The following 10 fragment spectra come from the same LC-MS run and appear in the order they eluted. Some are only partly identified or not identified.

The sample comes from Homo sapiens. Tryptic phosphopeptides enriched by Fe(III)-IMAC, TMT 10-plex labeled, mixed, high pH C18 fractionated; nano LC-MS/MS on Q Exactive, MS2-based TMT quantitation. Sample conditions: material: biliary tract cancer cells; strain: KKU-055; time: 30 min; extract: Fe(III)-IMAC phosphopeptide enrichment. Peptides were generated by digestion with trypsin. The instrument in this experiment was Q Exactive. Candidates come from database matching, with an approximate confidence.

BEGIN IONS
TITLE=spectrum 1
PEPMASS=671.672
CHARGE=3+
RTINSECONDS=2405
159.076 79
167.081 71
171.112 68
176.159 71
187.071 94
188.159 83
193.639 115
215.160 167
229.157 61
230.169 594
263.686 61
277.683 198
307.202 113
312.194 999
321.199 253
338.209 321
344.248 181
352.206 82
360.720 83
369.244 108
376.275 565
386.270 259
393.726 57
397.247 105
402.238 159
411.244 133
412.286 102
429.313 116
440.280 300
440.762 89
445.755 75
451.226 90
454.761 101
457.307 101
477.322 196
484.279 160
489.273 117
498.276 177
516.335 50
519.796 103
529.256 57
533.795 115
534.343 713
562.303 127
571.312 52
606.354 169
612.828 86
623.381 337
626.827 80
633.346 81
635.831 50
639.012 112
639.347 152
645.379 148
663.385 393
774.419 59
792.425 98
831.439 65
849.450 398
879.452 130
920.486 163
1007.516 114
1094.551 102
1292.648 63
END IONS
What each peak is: y(1) = 376.275 | y(2) = 477.322 | y(3) = 534.343 | y(4) = 663.385 | y(5) = 792.425 | y(6) = 849.450 | y(7) = 920.486 | y(8) = 1007.516 | y(9) = 1094.551 | y(11) = 1292.648 | b(1) = 386.270 | b(1)²⁺ = 193.639 | b(2) = 457.307 | b(2)²⁺ = 229.157 | b(3)²⁺ = 277.683 | y(3)-H2O = 516.335 | y(4)-H2O = 645.379 | y(5)-H2O = 774.419 | y(6)-H2O = 831.439 | b(2)-NH3 = 440.280 | b(4)-H3PO4 = 623.381 | b(4)-H3PO4²⁺ = 312.194 | b(5)-H3PO4²⁺ = 360.720 | b(6)-H3PO4²⁺ = 411.244 | b(6)-H2O²⁺ = 451.226 | b(7)-H3PO4²⁺ = 454.761 | b(8)-H3PO4²⁺ = 498.276 | b(9)-H3PO4²⁺ = 533.795 | b(10)-H3PO4²⁺ = 562.303 | b(11)-H3PO4²⁺ = 626.827 | a(2) = 429.313 | parent-H3PO4³⁺ = 639.012 | internal SA = 159.076 | internal GE = 187.071 | tag ion = 230.169 | parent-H3PO4³⁺ M+1 = 639.347
Assignment: (tmt)-RAPS(ph)PTSSAGEEGTK(tmt)
Posterior probability: 99%
Mods: a TMT 6/10/11-plex tag on the N-terminus, phosphorylation on S4 and a TMT 6/10/11-plex tag on K15
Measured neutral mass: 2011.994 Da
Residues the ladder does not order: P5-T6

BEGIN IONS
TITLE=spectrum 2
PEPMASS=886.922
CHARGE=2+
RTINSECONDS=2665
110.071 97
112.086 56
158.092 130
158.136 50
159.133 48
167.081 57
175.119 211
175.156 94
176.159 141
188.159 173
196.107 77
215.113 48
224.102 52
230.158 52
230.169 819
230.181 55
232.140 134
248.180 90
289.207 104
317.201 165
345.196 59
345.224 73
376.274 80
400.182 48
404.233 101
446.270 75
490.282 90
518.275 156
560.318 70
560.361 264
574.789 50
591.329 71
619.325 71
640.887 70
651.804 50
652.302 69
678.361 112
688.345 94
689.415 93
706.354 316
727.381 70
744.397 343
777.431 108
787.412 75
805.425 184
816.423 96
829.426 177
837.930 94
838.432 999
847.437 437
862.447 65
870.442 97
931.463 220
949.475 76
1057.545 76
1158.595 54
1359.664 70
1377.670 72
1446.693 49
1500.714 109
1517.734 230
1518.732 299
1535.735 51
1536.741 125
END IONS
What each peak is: y(1) = 175.119 | y(2) = 232.140 | y(3) = 345.224 | y(4) = 446.270 | y(5) = 560.318 | y(7) = 744.397 | b(1) = 317.201 | b(2) = 404.233 | b(3) = 518.275 | b(4) = 619.325 | b(5) = 706.354 | b(6) = 805.425 | b(7) = 862.447 | y(1)-NH3 = 158.092 | y(2)-NH3 = 215.113 | y(7)-NH3 = 727.381 | y(9)-H3PO4 = 870.442 | b(5)-H2O = 688.345 | b(6)-H2O = 787.412 | b(8)-H3PO4 = 931.463 | a(1) = 289.207 | a(3) = 490.282 | a(4) = 591.329 | a(5) = 678.361 | a(6) = 777.431 | parent-H3PO4²⁺ = 837.930 | internal PSNT = 400.182 | imm R-NH3 = 112.086 | tag ion = 230.169
Assignment: (tmt)-SSNTSVGS(ph)PSNTIGR
Posterior probability: 95%
Mods: a TMT 6/10/11-plex tag on the N-terminus and phosphorylation on S8
Measured neutral mass: 1771.829 Da
Residues the ladder does not order: P9-S10

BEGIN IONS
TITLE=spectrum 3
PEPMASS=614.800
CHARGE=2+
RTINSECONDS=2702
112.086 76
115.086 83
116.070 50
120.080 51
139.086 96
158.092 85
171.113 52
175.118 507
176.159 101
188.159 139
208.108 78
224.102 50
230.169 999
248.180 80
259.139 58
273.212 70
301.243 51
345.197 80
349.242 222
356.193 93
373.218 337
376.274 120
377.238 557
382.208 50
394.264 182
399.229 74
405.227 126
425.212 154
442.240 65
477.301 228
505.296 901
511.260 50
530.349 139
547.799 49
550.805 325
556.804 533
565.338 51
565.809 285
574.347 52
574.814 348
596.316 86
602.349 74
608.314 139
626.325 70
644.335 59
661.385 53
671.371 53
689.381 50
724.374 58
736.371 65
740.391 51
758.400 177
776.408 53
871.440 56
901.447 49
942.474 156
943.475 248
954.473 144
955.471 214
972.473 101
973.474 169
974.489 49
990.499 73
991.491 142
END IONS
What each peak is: y(1) = 175.118 | y(3) = 373.218 | b(1) = 377.238 | b(2) = 505.296 | b(3) = 602.349 | b(4) = 689.381 | y(1)-NH3 = 158.092 | y(2)-NH3 = 259.139 | y(3)-NH3 = 356.193 | y(4)-H3PO4 = 442.240 | y(6)-H3PO4 = 626.325 | b(4)-H2O = 671.371 | b(5)-H3PO4 = 758.400 | a(1) = 349.242 | a(2) = 477.301 | a(3) = 574.347 | a(4) = 661.385 | parent-H3PO4²⁺ = 565.809 | imm R-NH3 = 112.086 | imm F = 120.080 | tag ion = 230.169
Assignment: (tmt)-FQPSS(ph)PTR
Posterior probability: 95%
Mods: a TMT 6/10/11-plex tag on the N-terminus and phosphorylation on S5
Measured neutral mass: 1227.585 Da
Residues the ladder does not order: P6-T7

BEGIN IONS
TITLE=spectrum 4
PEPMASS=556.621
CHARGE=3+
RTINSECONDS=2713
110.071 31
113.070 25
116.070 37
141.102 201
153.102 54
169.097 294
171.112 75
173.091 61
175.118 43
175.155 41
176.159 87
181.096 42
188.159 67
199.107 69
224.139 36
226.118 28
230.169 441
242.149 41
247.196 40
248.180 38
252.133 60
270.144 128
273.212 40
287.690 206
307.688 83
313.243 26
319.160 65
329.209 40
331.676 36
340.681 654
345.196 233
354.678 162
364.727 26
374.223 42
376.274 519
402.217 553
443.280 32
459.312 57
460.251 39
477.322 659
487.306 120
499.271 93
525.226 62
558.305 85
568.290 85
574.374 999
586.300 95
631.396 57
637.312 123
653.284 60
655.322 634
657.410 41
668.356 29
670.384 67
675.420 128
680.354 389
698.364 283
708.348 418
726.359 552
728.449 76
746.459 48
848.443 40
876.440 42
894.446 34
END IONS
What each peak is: y(1) = 376.274 | y(2) = 477.322 | y(3) = 574.374 | y(3)²⁺ = 287.690 | y(4) = 675.420 | y(5) = 746.459 | b(1) = 345.196 | b(2) = 402.217 | b(3) = 499.271 | b(4) = 586.300 | y(2)-H2O = 459.312 | y(4)-H2O = 657.410 | y(4)-H2O²⁺ = 329.209 | y(5)-H2O = 728.449 | y(5)-H2O²⁺ = 364.727 | b(4)-H2O = 568.290 | b(5)-H3PO4 = 655.322 | b(6)-H3PO4 = 726.359 | b(8)-H3PO4 = 894.446 | a(2) = 374.223 | a(4) = 558.305 | internal AP-CO = 141.102 | internal AP = 169.097 | internal TP-CO = 171.112 | internal AT = 173.091 | internal TP-H2O = 181.096 | internal TP = 199.107 | internal PAT-H2O = 252.133 | internal PAT = 270.144 | tag ion = 230.169
Assignment: (tmt)-DGPSS(ph)APATPTK(tmt) with an M+1 precursor
Posterior probability: 95%
Mods: a TMT 6/10/11-plex tag on the N-terminus, phosphorylation on S5 and a TMT 6/10/11-plex tag on K12
Measured neutral mass: 1666.841 Da (M+1 peak)
Residues the ladder does not order: S5-P7

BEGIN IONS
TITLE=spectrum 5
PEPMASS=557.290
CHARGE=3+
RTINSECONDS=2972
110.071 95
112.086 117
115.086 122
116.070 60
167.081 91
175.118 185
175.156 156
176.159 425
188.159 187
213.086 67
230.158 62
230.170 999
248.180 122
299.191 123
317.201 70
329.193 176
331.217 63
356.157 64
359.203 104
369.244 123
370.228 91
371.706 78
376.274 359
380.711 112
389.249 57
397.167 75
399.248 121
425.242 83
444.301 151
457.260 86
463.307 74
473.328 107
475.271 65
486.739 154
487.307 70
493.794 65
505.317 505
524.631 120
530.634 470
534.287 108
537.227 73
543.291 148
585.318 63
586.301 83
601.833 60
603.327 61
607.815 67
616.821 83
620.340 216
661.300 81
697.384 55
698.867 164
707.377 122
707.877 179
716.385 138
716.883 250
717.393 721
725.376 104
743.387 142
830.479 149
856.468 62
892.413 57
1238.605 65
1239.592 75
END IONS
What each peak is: y(1) = 376.274 | y(2) = 505.317 | y(3) = 620.340 | y(4) = 717.393 | y(4)²⁺ = 359.203 | y(5) = 830.479 | y(6)²⁺ = 493.794 | y(8)²⁺ = 601.833 | b(1) = 397.167 | y(2)-H2O = 487.307 | b(2)-H3PO4 = 370.228 | b(3)-H3PO4 = 457.260 | b(3)-H2O = 537.227 | b(4)-H3PO4 = 586.301 | b(5)-H3PO4²⁺ = 371.706 | b(8)-H3PO4²⁺ = 534.287 | parent-H3PO4³⁺ = 524.631 | imm R-NH3 = 112.086 | tag ion = 230.170
Assignment: (tmt)-S(ph)ASERLPDEK(tmt)
Posterior probability: 95%
Mods: a TMT 6/10/11-plex tag on the N-terminus, phosphorylation on S1 and a TMT 6/10/11-plex tag on K10
Measured neutral mass: 1668.848 Da
Residues the ladder does not order: S3-E4

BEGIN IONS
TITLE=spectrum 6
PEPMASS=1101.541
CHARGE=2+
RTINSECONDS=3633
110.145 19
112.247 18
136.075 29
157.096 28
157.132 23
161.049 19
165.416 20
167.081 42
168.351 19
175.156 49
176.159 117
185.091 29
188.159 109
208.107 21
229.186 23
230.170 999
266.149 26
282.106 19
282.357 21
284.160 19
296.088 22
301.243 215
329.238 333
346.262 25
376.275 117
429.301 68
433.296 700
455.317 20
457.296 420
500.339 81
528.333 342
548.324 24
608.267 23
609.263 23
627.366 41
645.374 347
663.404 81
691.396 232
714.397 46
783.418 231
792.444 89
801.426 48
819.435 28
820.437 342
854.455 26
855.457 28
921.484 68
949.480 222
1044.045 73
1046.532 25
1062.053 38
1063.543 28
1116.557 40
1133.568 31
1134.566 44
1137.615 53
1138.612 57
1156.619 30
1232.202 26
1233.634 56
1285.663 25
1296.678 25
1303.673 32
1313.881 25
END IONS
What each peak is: y(1) = 376.275 | y(2) = 433.296 | y(3) = 548.324 | y(4) = 645.374 | b(1) = 329.238 | b(2) = 457.296 | b(3) = 528.333 | b(4) = 691.396 | b(5) = 820.437 | b(6) = 949.480 | b(7) = 1046.532 | b(8) = 1133.568 | b(10) = 1303.673 | y(4)-H2O = 627.366 | y(5)-H2O = 714.397 | y(6)-H3PO4 = 801.426 | b(10)-H2O = 1285.663 | a(1) = 301.243 | a(2) = 429.301 | a(3) = 500.339 | a(4) = 663.404 | a(5) = 792.444 | a(6) = 921.484 | internal PS-CO = 157.096 | internal PS-H2O = 167.081 | internal PS = 185.091 | internal PSV-H2O = 266.149 | internal PSV = 284.160 | imm Y = 136.075 | tag ion = 230.170
Assignment: (tmt)-VQAYEEPSVAS(ph)SPN(deam)GK(tmt)
Posterior probability: 90%
Mods: a TMT 6/10/11-plex tag on the N-terminus, phosphorylation on S11, deamidation on N14 and a TMT 6/10/11-plex tag on K16
Measured neutral mass: 2201.067 Da
Residues the ladder does not order: V9-A10, S11-S12

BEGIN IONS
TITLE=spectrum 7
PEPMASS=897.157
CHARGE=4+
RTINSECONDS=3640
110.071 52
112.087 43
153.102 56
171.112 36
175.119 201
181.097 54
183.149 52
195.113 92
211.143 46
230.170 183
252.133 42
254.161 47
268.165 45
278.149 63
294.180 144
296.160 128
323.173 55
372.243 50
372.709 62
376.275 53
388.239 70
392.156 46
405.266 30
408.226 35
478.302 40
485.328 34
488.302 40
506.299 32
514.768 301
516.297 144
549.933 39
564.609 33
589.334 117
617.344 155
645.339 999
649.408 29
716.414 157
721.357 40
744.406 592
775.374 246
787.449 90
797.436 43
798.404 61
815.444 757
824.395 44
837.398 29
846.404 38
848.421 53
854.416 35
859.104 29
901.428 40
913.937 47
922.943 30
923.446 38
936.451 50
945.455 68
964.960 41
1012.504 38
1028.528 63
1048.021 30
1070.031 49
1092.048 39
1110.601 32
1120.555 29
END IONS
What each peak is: y(1) = 175.119 | y(7) = 775.374 | y(9) = 1028.528 | y(9)²⁺ = 514.768 | b(2) = 388.239 | b(3) = 516.297 | b(4) = 645.339 | b(5) = 744.406 | b(6) = 815.444 | b(9) = 1110.601 | b(6)-H2O = 797.436 | a(3) = 488.302 | a(4) = 617.344 | a(5) = 716.414 | a(6) = 787.449 | internal VA = 171.112 | internal PL-CO = 183.149 | internal PP = 195.113 | internal PL = 211.143 | internal PR = 254.161 | internal VAP = 268.165 | internal PPT-H2O = 278.149 | internal PPT = 296.160 | internal PLT(ph) = 392.156 | internal PPTPL = 506.299 | imm H = 110.071 | imm R-NH3 = 112.087 | tag ion = 230.170
Assignment: (tmt)-GTQEVAPPTPLT(ph)PTS(ph)HTANTS(ph)PRPVSGMER
Posterior probability: 15%
Also possible: (tmt)-GTQEVAPPTPLT(ph)PTSHT(ph)ANTS(ph)PRPVSGMER - 10%; (tmt)-GTQEVAPPTPLT(ph)PT(ph)SHTANTS(ph)PRPVSGMER - 10%; (tmt)-GTQEVAPPTPLT(ph)PTSHTANT(ph)S(ph)PRPVSGMER - 5%
Measured neutral mass: 3584.599 Da

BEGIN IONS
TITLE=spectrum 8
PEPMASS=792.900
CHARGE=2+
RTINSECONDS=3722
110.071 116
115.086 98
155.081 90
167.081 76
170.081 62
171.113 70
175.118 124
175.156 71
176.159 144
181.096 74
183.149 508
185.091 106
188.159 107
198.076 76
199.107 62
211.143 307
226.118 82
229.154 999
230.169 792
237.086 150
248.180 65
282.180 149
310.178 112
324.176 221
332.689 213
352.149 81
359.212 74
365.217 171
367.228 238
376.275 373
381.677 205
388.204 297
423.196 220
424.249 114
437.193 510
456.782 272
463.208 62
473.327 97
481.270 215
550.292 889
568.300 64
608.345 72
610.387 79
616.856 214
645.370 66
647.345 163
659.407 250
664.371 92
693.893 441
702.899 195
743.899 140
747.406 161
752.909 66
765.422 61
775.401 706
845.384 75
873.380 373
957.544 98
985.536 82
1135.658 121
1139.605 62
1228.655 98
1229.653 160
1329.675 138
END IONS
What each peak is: y(2) = 229.154 | b(1) = 367.228 | b(2) = 424.249 | b(3) = 481.270 | b(6) = 873.380 | b(6)²⁺ = 437.193 | y(2)-H2O = 211.143 | b(4)-H3PO4 = 550.292 | b(5)-H3PO4 = 647.345 | b(6)-H3PO4 = 775.401 | b(6)-H3PO4²⁺ = 388.204 | b(8)-H3PO4 = 985.536 | a(6) = 845.384 | internal PLA = 282.180 | imm H = 110.071 | tag ion = 230.169
Assignment: (tmt)-HGGS(ph)PQPLATTPL
Posterior probability: 99%
Mods: a TMT 6/10/11-plex tag on the N-terminus and phosphorylation on S4
Measured neutral mass: 1583.785 Da
Residues the ladder does not order: S4-Q6, P7-T11, P12-L13

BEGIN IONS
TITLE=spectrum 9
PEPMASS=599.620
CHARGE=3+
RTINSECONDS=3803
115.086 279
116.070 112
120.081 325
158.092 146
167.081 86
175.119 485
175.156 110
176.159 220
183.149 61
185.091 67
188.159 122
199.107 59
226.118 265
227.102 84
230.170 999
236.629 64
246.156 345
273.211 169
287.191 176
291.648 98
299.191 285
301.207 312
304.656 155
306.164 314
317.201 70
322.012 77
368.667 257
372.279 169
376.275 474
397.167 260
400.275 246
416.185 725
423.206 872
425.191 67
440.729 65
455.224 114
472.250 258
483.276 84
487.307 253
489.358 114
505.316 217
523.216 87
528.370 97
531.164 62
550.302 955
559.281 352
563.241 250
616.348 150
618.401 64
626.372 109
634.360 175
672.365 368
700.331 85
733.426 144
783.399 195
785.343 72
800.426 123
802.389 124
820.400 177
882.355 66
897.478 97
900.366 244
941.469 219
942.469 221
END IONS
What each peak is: y(1) = 175.119 | y(2) = 246.156 | y(4) = 472.250 | y(4)²⁺ = 236.629 | y(5) = 559.281 | y(6) = 672.365 | y(7) = 800.426 | y(8) = 897.478 | b(1) = 397.167 | b(5) = 785.343 | b(6) = 900.366 | y(1)-NH3 = 158.092 | y(4)-NH3 = 455.224 | y(7)-NH3 = 783.399 | y(8)-NH3²⁺ = 440.729 | b(3)-H3PO4 = 483.276 | b(3)-H2O = 563.241 | b(6)-H3PO4 = 802.389 | b(6)-H2O = 882.355 | imm F = 120.081 | tag ion = 230.170
Assignment: (tmt)-S(ph)PSFGDPQLSPEAR
Posterior probability: 75%
Also possible: (tmt)-SPS(ph)FGDPQLSPEAR - 25%
Measured neutral mass: 1795.838 Da

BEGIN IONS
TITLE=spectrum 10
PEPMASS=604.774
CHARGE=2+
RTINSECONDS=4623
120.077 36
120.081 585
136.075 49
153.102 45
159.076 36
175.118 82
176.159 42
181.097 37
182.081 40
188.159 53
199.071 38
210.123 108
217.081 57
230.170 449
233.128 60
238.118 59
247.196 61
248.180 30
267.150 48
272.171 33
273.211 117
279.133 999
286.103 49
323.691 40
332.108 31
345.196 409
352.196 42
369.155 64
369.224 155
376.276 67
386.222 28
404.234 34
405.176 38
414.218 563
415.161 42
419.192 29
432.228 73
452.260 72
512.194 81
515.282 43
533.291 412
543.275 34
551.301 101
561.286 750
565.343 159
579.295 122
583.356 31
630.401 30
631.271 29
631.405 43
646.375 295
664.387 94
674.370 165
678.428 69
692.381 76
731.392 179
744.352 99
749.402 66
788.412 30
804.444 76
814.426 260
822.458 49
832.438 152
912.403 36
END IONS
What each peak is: y(1) = 182.081 | y(2) = 279.133 | b(1) = 345.196 | b(2) = 432.228 | b(3) = 579.295 | b(4) = 692.381 | b(5) = 749.402 | y(4)-H3PO4 = 419.192 | b(2)-H2O = 414.218 | b(3)-H2O = 561.286 | b(4)-H2O = 674.370 | b(5)-H2O = 731.392 | b(6)-H3PO4 = 832.438 | b(6)-H2O = 912.403 | a(2) = 404.234 | a(3) = 551.301 | a(4) = 664.387 | imm F = 120.081 | imm Y = 136.075 | tag ion = 230.170
Assignment: (tmt)-DSFIGT(ph)PY
Posterior probability: 99%
Mods: a TMT 6/10/11-plex tag on the N-terminus and phosphorylation on T6
Measured neutral mass: 1207.533 Da
Residues the ladder does not order: none